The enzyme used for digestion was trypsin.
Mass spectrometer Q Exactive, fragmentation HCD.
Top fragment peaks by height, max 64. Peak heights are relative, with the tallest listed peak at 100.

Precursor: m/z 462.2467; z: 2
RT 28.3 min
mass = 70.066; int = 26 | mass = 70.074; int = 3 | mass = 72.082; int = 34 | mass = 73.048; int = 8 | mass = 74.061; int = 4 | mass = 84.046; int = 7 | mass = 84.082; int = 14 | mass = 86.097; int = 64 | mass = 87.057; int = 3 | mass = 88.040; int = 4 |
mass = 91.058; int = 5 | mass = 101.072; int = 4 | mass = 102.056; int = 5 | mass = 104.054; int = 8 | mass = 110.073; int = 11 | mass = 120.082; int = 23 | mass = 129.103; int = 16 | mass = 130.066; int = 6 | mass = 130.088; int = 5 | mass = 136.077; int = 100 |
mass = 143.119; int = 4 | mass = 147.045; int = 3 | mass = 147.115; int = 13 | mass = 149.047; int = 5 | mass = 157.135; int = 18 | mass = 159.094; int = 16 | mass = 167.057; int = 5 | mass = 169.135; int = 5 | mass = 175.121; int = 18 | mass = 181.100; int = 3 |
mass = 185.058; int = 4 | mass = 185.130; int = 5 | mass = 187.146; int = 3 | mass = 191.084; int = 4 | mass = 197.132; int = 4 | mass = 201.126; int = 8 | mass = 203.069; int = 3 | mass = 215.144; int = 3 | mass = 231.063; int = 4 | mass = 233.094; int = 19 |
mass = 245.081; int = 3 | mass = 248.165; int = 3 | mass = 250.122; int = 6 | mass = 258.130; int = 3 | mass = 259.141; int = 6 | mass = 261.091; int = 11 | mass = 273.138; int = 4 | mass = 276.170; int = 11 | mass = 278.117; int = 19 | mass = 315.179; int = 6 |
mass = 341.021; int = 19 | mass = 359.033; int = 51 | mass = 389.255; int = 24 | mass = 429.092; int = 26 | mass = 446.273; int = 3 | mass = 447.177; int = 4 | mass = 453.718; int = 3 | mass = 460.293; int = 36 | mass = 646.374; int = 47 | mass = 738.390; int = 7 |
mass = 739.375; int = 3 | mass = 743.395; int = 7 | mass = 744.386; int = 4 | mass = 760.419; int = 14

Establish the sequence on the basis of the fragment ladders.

The 2+ precursor ion, m/z 462.2467, has neutral mass 922.479 Da.

The y ions, taken from the C-terminus, build up from water plus a proton (19.018):
y1 175.121: +156.103 = R
y2 276.170: +101.049 = T
y3 389.255: +113.085 = L/I
y4 460.293: +71.038 = A
y5 646.374: +186.081 = W
y6 760.419: +114.045 = N
Between the last y ion and the whole peptide (MH+): 163.07 = Y

The matching peptide is YNWAITR; 922.466 Da is its calculated mass. The steps do not tell L from I, so the letters chosen there are not shown by the ladders.

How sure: secure, 99%
Marked peaks:
- imm T, 74.061
- imm L/I, 86.097
- imm N, 87.057
- imm Y, 136.077
- internal AI-CO, 157.135
- imm W, 159.094
- y1, 175.121
- internal AI, 185.130
- a2, 250.122
- y2-NH3, 259.141
- b2-NH3, 261.091
- y2, 276.170
- b2, 278.117
- y5-NH3++, 315.179
- y3, 389.255
- y4, 460.293
- y5, 646.374
- y6-NH3, 743.395
- y6, 760.419